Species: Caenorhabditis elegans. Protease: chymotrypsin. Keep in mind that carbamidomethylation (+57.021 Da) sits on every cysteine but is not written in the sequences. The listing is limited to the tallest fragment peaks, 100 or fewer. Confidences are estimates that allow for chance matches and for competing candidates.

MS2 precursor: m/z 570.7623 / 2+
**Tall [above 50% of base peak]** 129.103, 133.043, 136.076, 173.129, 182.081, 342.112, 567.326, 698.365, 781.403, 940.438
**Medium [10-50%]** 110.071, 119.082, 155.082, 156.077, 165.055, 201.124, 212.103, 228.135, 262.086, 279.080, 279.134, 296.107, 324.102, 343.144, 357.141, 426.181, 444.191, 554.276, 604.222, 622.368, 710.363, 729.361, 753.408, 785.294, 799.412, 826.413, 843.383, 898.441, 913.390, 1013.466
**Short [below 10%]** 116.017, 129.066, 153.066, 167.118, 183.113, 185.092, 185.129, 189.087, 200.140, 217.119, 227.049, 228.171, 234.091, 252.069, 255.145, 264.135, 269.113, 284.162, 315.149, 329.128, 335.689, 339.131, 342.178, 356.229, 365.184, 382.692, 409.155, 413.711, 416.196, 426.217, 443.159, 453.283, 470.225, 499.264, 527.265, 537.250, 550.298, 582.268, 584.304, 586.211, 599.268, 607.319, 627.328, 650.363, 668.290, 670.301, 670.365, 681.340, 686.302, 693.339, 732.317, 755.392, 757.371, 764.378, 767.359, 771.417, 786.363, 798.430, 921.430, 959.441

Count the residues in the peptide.
It has 10 residues.

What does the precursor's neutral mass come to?
It comes to 1139.510 Da, via (m/z − 1.00728) × 2.

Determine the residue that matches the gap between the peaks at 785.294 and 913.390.
Gap of 128.096 observed, consistent with residue mass 128.095 for lysine (K).

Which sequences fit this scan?
AGVKPNMTCY (0.99)

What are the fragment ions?
182.08 -> y(1), 342.11 -> y(2), 443.16 -> y(3), 785.29 -> y(6), 913.39 -> y(7), 129.07 -> b(2), 228.14 -> b(3), 356.23 -> b(4), 453.28 -> b(5), 567.33 -> b(6), 284.16 -> b(6)(2+), 698.37 -> b(7), 799.41 -> b(8), 959.44 -> b(9), 324.10 -> y(2)-H2O, 550.30 -> b(6)-NH3, 681.34 -> b(7)-NH3, 781.40 -> b(8)-H2O, 200.14 -> a(3), 771.42 -> a(8), 343.14 -> internal-PNM, 444.19 -> internal-PNMT, 604.22 -> internal-PNMTC, 133.04 -> immonium C(cam), 136.08 -> immonium Y

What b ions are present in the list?
b2, b3, b4, b5, b6, b7, b8 and b9.

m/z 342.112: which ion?
The m/z 342.112 peak is y(2), meaning the last 2 residues (CY), charge 1+.